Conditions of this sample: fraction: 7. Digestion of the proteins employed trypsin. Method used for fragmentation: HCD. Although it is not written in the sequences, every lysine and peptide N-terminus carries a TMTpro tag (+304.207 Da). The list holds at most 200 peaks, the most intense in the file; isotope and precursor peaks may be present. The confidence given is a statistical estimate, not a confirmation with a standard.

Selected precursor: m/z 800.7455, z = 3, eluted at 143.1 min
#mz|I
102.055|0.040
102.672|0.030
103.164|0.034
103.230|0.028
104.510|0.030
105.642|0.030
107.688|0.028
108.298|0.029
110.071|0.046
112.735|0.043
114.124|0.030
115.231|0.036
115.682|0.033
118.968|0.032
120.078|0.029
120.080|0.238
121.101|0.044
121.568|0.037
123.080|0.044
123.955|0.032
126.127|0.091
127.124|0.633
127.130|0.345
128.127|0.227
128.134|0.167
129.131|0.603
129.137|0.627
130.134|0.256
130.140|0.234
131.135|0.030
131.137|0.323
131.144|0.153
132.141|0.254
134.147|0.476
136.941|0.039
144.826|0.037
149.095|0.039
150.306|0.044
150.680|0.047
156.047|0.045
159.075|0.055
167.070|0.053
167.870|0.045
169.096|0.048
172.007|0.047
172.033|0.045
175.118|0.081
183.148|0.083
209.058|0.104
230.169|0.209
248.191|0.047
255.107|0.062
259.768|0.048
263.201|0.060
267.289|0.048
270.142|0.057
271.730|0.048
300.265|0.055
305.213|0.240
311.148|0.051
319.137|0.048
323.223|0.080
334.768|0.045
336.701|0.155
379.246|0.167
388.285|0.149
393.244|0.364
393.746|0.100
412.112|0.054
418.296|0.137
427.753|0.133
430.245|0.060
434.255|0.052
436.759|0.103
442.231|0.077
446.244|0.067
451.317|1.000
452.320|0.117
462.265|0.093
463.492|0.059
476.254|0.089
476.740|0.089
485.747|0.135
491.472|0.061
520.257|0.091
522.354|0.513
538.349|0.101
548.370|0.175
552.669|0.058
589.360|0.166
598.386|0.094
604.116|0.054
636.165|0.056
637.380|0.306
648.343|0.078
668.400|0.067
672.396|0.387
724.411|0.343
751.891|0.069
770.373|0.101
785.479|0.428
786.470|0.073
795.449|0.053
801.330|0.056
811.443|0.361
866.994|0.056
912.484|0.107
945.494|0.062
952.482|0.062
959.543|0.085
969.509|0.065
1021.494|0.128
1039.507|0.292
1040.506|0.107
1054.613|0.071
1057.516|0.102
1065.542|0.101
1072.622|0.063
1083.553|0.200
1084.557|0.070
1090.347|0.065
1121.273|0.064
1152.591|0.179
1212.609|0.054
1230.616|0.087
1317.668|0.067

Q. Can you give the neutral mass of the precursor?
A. 2399.215 Da, obtained as 3 × (m/z − 1.00728).

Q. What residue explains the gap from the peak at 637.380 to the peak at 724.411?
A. Between the peaks lies a gap of 87.031, matching serine (S), for which the residue mass is 87.032.

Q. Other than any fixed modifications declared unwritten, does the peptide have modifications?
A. Yes, it bears phosphorylation on T4.

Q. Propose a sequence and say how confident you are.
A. LGNT(+79.97)ISSLFGGGTSSDAK
Reliability: very strong

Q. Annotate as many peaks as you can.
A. [(451.317, "y1"), (127.124, "reporter ion"), (129.137, "reporter ion"), (129.131, "reporter ion"), (522.354, "y2"), (134.147, "reporter ion"), (785.479, "b5-H3PO4"), (672.396, "b4-H3PO4"), (811.443, "y5"), (127.130, "reporter ion"), (724.411, "y4"), (131.137, "reporter ion"), (637.380, "y3"), (1039.507, "b7-H2O"), (130.134, "reporter ion"), (132.141, "reporter ion"), (305.213, "whole tag"), (120.080, "imm. F"), (130.140, "reporter ion"), (128.127, "reporter ion"), (1083.553, "y9"), (1152.591, "b8-H2O"), (128.134, "reporter ion"), (589.360, "b3"), (131.144, "reporter ion"), (418.296, "b1"), (452.320, "y1 M+1"), (1040.506, "b7-H2O M+1"), (912.484, "y6"), (1057.516, "b7"), (1065.542, "y9-H2O"), (770.373, "b4"), (126.127, "reporter ion"), (476.254, "y7-H2O^2+"), (1230.616, "y10"), (959.543, "b7-H3PO4"), (1084.557, "y9 M+1"), (1317.668, "b9"), (969.509, "y7"), (1072.622, "b8-H3PO4"), (952.482, "b6-H2O"), (159.075, "internal GT"), (1212.609, "y10-H2O"), (319.137, "internal FGGG"), (131.135, "reporter ion")]